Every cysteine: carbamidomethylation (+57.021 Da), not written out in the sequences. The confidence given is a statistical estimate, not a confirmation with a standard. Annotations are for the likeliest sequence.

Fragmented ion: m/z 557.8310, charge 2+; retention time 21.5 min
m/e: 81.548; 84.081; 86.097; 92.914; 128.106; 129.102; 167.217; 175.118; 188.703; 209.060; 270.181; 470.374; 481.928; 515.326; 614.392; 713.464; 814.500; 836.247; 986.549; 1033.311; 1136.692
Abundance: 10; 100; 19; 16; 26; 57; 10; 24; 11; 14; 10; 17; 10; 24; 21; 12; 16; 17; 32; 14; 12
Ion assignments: y1 +R at 175.118, y5 at 515.326, y6 +V at 614.392, y7 +V at 713.464, y8 +T at 814.500, y10 +GD at 986.549, K-NH3 immonium at 84.081, L/I immonium at 86.097
Leading candidate: KGDTVVVIAGR (prob. 0.99)
PTMs: none
Formula: C48H87N15O15
Precursor mass error: -2.8 ppm
Matched intensity: 53%
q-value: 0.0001
From protein: Large ribosomal subunit protein uL24 (rplX, A0A0K2G9M7)
Location: 15-25
Neutral mass: 1113.647 Da

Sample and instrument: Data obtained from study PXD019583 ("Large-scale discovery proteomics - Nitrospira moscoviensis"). Sampled organism(s): Nitrospira moscoviensis. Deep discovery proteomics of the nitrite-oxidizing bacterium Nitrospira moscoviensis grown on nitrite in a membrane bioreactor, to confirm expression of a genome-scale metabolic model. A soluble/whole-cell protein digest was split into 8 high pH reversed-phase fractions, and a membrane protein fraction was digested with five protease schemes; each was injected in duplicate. Experimental condition: run type: fraction series; strain: M-1; genome: NZ_CP011801.1; material: cells; medium: NOB mineral salts medium with nitrite; setting: membrane bioreactor, steady state; extract: soluble protein fraction, high pH reversed-phase fractionated; fraction: high pH fraction 4. The digestion used trypsin. What were the spectra measured on? Q Exactive.